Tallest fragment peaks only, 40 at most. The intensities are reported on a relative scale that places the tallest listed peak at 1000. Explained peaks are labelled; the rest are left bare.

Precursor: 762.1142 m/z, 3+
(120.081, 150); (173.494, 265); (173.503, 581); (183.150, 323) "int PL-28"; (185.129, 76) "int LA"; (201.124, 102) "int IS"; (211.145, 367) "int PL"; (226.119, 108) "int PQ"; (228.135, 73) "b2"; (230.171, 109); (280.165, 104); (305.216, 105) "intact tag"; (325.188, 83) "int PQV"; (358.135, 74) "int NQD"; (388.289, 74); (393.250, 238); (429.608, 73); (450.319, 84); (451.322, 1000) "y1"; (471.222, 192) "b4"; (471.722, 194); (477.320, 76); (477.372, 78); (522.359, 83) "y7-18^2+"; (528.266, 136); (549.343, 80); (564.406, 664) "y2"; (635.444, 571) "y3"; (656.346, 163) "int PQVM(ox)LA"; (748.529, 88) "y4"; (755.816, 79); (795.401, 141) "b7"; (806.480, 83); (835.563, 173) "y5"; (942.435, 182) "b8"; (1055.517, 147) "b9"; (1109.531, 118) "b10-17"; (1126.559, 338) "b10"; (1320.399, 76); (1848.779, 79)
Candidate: INQDPQVM(ox)LAPLISIALK(tmtpro) - firm
Chemical formula: C97[13C]7H179N23[15N]2O29S | Monoisotopic mass: 2283.3197 Da | Share of listed intensity explained: 67% | Bond coverage: 11 of 17 | Protein: Phosphoglucomutase-1 (Pgm1, Q9D0F9) | Organism: Mus musculus | Measured neutral mass: 2283.321 Da

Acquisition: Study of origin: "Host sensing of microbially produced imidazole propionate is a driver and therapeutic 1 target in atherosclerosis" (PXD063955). The sample originates from Mus musculus. Protein cleavage by trypsin. The instrument was Orbitrap Fusion, and the fragmentation method was HCD.